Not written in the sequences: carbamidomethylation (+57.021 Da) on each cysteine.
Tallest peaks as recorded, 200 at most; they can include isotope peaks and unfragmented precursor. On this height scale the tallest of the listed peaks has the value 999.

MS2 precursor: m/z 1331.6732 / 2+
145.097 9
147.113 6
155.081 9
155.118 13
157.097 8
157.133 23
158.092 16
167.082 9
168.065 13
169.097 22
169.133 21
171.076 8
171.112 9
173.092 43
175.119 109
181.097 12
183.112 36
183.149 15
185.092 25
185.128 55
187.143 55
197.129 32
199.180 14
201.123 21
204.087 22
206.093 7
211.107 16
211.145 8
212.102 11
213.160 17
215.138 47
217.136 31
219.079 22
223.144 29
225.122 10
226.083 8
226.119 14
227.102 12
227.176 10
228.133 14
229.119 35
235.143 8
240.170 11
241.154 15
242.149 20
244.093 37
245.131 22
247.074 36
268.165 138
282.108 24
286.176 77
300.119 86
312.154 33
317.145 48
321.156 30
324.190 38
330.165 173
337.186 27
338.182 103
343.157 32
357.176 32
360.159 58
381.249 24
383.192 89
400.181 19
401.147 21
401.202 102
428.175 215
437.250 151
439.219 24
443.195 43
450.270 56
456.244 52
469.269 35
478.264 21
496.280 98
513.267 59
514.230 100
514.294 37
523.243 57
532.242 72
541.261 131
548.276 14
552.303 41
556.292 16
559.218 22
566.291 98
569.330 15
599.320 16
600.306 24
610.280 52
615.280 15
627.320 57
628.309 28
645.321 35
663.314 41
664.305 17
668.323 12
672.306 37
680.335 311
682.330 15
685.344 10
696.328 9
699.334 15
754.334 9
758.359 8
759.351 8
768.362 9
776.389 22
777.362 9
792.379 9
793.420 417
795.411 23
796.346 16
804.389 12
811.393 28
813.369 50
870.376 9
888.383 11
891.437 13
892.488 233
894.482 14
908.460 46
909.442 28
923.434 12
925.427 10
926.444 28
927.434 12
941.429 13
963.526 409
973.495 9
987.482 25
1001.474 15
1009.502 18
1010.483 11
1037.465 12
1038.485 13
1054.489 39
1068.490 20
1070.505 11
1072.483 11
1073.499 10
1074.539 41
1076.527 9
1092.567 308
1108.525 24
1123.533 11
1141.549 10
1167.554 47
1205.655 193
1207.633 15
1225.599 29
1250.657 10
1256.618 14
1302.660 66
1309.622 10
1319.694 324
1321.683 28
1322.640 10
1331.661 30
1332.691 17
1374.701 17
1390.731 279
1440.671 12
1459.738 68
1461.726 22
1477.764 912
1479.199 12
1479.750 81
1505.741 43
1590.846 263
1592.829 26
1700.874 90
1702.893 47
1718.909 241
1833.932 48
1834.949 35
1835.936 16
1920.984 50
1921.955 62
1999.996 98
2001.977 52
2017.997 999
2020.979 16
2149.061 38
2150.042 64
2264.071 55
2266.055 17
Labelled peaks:
ion	m/z
y1 +R	175.119
y2 +Y	338.182
y3 +V	437.250
y4 +E	566.291
y5 +N	680.335
y6 +I	793.420
y7 +V	892.488
y8 +A	963.526
y9 +E	1092.567
y10 +L	1205.655
y11 +N	1319.694
y12 +A	1390.731
y13 +S	1477.764
y14 +I	1590.846
y15 +Q	1718.909
y16 +D	1833.932
y19 +MPS	2149.061
y20 +D	2264.071
b2 +IA	185.128
b3 +T	286.176
b6 +LDM	645.321
y1-NH3	158.092
y2-NH3	321.156
y4-H2O	548.276
y5-NH3	663.314
y6-NH3	776.389
y11-NH3	1302.660
y16-H2O²⁺	908.460
y18-H2O	1999.996
y20-H2O²⁺	1123.533
b3-H2O	268.165
b4-H2O	381.249
b5-H2O	496.280
b6-H2O	627.320
b8-H2O	811.393
b10-H2O	1054.489
b14-NH3	1440.671
a2	157.133
AT-CO internal	145.097
AT-H2O internal	155.081
PS-CO internal	157.097
PS-H2O internal	167.082
AV internal	171.112
AT internal	173.092
IS-H2O internal	183.112
PS internal	185.092
TL-CO internal	187.143
TL-H2O internal	197.129
IS internal	201.123
VI internal	213.160
TL internal	215.138
DM-CO internal	219.079
NL internal	228.133
LD internal	229.119
QI internal	242.149
DQ internal	244.093
DM internal	247.074
PSD-H2O internal	282.108
PSD internal	300.119
TLD-H2O internal	312.154
TLD internal	330.165
DQI internal	357.176
LDM internal	360.159
ATLD internal	401.202
PSDQ internal	428.175
VINE internal	456.244
PSDQI internal	541.261
y16 M+1	1834.949
ID: IATLDMPSDQISANLEAVINEVYR
Match probability: 99%
Chemical formula: C115H188N30O40S | Monoisotopic mass: 2661.3320 Da | Mass error: -0.1 ppm | Matched intensity: 64% | Bond coverage: 21 of 23 | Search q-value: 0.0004 | Residues whose order the peaks leave open: I1-A2, P7-S8

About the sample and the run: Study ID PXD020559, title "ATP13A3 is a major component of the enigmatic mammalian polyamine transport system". The sample was taken from Cricetulus griseus. Sample conditions: strain: CHO cells; material: cells; extract: membrane fraction. Proteins were digested with trypsin. What were the spectra measured on? Q Exactive HF. Note that fragments of known charge are reported as if singly charged.